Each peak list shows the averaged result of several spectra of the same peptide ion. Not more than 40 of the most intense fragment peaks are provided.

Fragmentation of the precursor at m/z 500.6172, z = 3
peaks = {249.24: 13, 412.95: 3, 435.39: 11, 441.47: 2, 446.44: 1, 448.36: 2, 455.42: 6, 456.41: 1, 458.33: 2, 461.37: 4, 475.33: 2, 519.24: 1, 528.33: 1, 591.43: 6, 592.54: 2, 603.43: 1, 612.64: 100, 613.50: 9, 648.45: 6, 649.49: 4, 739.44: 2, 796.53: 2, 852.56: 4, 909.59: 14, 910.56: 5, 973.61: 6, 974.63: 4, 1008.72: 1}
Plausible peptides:
  LYLHPDIGVGFLR: 99%
Theoretical neutral mass: 1498.8296 Da
Explained intensity: 85%
Bond coverage: 7 of 12
Residues whose order the peaks leave open: L1-Y2, L3-H4, P5-D6, F11-R13
Identified fragments:
435.39 y3+ +FLR
591.43 y5+ +VG
648.45 y6+ +G
973.61 y9+ +PDI
612.64 y11++ +LH
739.44 b6+
852.56 b7+ +I
909.59 b8+ +G
455.42 b8++
1008.72 b9+ +V
475.33 y4-NH3+
249.24 a2+
592.54 y5+ isotope
910.56 b8+ isotope
974.63 y9+ isotope

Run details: The biological material was derived from Plasmodium falciparum. The peptide ions were fragmented by CID. Fragment masses are of low resolution, good to about 0.5 m/z.